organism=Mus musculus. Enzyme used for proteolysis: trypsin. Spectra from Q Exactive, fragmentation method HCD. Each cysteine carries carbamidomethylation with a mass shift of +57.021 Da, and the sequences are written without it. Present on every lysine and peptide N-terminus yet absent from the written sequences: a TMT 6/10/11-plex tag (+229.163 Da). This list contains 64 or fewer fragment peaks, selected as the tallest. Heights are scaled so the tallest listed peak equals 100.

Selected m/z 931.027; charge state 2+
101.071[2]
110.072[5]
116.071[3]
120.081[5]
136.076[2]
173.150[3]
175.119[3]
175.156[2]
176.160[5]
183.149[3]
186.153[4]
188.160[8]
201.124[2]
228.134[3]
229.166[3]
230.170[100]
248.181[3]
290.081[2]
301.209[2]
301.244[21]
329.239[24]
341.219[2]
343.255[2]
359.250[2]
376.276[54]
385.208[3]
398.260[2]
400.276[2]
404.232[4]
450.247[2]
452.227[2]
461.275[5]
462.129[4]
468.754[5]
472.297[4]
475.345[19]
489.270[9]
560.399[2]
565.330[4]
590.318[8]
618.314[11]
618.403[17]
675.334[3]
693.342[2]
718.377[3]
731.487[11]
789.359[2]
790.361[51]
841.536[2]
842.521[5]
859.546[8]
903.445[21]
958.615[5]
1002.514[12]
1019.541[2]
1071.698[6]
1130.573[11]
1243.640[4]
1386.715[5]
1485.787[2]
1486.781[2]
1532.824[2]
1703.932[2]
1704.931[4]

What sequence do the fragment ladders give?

The precursor's neutral mass is 1860.039 Da, given m/z 931.027 and charge 2+.

y-ion series, C-terminus onward, starting at 19.018 (water plus a proton):
y1 376.276: +357.258 = K(+229.16)
y2 475.345: +99.069 = V
y3 618.403: +143.058 = E(+14.02)
y4 731.487: +113.084 = L/I
y5 859.546: +128.059 = Q
y6 958.615: +99.069 = V
y7 1071.698: +113.083 = L/I
y 1532.824: +461.126 = an open gap
From the final y ion to the whole peptide (MH+): 328.22 = V with the terminal +229.16

b ladder from the N-terminus, baseline proton = 1.007:
b1 329.239: +328.232 = V with the terminal +229.16
b2 489.270: +160.031 = C(+57.02)
b3 618.314: +129.044 = E
b4 675.334: +57.020 = G
b5 790.361: +115.027 = D
b6 903.445: +113.084 = L/I
b7 1002.514: +99.069 = V
b8 1130.573: +128.059 = Q
b 1386.715: +256.142 = an open gap
b 1485.787: +99.072 = V
The last b ion falls 357.25 short of MH+ minus water, which corresponds to K(+229.16)

matched_peptide = VCEGDIVQLE(me)VK; calculated_mass = 1860.043 Da. The steps do not tell L from I, so the letters chosen there are not shown by the ladders.

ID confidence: probable
Labelled peaks: 376.276 [y1], 475.345 [y2], 618.403 [y3], 731.487 [y4], 859.546 [y5], 958.615 [y6], 1071.698 [y7], 1532.824 [y11], 329.239 [b1], 489.270 [b2], 618.314 [b3], 675.334 [b4], 790.361 [b5], 903.445 [b6], 1002.514 [b7], 1130.573 [b8], 1386.715 [b10], 1485.787 [b11], 359.250 [y1-NH3], 841.536 [y5-H2O], 842.521 [y5-NH3], 301.244 [a1], 461.275 [a2], 590.318 [a3], 228.134 [internal VQ], 290.081 [internal CE], 341.219 [internal IVQ], 385.208 [internal QLE(me)], 462.129 [internal CEGD], 101.071 [imm. Q], 230.170 [cleaved tag], 1486.781 [b11+i]